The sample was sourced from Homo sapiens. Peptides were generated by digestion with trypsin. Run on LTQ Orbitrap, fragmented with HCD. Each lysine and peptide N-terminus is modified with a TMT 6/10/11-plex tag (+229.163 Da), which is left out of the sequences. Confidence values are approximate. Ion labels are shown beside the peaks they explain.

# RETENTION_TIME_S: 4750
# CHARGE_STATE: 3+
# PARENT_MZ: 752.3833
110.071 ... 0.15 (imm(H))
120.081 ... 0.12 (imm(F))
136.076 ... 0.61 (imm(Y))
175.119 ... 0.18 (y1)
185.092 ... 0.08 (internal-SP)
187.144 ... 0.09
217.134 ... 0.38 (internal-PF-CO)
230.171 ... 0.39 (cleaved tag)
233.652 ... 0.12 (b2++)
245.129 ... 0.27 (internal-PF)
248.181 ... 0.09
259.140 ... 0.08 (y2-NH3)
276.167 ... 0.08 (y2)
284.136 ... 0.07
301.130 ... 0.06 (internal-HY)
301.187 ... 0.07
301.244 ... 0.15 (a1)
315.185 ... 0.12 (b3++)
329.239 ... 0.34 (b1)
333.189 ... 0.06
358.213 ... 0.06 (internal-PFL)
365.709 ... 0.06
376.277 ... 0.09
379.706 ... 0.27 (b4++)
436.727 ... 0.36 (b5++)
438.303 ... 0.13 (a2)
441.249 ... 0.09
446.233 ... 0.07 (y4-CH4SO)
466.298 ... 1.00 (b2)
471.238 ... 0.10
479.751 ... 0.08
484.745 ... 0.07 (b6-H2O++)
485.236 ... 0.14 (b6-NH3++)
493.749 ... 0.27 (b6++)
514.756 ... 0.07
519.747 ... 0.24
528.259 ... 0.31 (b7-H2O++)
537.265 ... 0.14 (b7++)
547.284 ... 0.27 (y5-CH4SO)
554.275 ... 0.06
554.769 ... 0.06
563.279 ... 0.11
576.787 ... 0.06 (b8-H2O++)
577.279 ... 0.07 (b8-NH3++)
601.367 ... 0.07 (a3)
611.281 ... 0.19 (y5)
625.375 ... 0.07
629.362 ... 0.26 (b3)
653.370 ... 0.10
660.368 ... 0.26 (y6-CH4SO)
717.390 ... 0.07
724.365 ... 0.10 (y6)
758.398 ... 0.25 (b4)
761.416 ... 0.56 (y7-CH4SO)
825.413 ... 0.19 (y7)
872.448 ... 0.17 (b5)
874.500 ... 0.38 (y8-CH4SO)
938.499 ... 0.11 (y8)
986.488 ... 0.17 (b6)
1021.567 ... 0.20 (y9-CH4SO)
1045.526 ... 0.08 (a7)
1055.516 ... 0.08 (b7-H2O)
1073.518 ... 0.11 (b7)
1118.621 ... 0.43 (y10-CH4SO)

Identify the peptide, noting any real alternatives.
VHYENNSPFLTITSM[+15.9949]TR
Match confidence: 99%
Runners-up: none close

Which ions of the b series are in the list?
b1, b2, b3, b4, b5, b6 and b7.

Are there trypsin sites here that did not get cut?
Zero.

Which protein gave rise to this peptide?
Dolichyl-diphosphooligosaccharide--protein glycosyltransferase subunit 1 (RPN1, P04843), residues 216 to 232.

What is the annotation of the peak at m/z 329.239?
m/z 329.239 is labelled b1, which refers to the first residue (V), charge 1+.